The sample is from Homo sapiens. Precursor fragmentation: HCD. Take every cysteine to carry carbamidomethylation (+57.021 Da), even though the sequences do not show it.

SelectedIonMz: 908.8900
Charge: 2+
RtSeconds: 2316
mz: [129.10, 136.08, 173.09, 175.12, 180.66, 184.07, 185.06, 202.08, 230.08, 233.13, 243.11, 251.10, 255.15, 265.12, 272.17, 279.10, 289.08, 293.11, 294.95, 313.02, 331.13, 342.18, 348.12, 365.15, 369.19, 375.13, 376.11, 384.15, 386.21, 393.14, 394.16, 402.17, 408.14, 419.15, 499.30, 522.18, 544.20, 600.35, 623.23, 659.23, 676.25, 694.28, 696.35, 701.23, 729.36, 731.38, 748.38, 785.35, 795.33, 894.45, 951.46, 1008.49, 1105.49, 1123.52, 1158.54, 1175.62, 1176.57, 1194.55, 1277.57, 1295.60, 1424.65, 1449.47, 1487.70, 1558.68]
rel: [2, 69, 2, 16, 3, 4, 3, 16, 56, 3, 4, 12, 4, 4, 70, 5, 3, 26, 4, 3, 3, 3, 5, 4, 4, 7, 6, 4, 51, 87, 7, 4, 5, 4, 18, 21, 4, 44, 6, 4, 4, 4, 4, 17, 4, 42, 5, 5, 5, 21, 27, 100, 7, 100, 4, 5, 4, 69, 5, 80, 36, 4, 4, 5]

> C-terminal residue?
Arginine (R).

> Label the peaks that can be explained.
m/z 136.08: Imm-Y
m/z 173.09: int. TA
m/z 175.12: y1
m/z 202.08: a2
m/z 230.08: b2
m/z 251.10: int. DY-CO
m/z 255.15: y2-NH3
m/z 265.12: int. YE-CO
m/z 272.17: y2
m/z 279.10: int. DY
m/z 293.11: int. YE
m/z 365.15: a3
m/z 369.19: y3-NH3
m/z 375.13: b3-H2O
m/z 376.11: b3-NH3
m/z 386.21: y3
m/z 393.14: b3
m/z 408.14: int. DYE
m/z 499.30: y4
m/z 522.18: b4
m/z 600.35: y5
m/z 623.23: b5
m/z 676.25: b6-H2O
m/z 731.38: y6
m/z 785.35: y14-H2O++
m/z 894.45: y7
m/z 951.46: y8
m/z 1008.49: y9
m/z 1123.52: y10
m/z 1194.55: y11
m/z 1295.60: y12
m/z 1424.65: y13

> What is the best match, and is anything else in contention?
NDYETADGGYMTLNPR
How sure: 0.90

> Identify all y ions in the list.
y1, y2, y3, y4, y5, y6, y7, y8, y9, y10, y11, y12 and y13.